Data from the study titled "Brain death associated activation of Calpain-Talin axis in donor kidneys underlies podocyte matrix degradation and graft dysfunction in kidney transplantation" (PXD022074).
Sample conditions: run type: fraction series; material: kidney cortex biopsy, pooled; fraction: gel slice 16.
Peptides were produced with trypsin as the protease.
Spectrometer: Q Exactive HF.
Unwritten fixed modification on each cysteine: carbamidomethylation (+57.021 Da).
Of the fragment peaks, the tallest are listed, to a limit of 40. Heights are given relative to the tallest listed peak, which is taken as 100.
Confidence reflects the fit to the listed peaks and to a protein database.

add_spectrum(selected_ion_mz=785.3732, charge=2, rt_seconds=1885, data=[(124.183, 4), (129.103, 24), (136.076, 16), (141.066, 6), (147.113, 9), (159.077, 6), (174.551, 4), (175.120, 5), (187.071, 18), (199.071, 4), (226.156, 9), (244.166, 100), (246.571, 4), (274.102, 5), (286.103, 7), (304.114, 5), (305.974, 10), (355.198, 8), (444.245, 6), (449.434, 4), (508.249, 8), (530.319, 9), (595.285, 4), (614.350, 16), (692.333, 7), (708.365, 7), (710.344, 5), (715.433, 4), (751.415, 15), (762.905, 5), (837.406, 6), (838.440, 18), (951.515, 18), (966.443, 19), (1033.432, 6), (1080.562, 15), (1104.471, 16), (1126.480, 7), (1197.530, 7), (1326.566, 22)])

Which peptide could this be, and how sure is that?
  GESSEELSHGLAEPK - confident, 99%

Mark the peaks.
147.113 y1, 244.166 y2, 444.245 y4, 614.350 y6, 751.415 y7, 838.440 y8, 951.515 y9, 1080.562 y10, 692.333 y13^2, 187.071 b2, 274.102 b3, 1126.480 b11, 1197.530 b12, 1326.566 b13, 129.103 y1-H2O, 226.156 y2-H2O, 355.198 y3-H2O, 159.077 a2
Apparently also in the isolation window: ESSYACYYDEKR [z=2] - 175.120 y1, 304.114 b3, 710.344 y5, 1033.432 y7, 1104.471 y8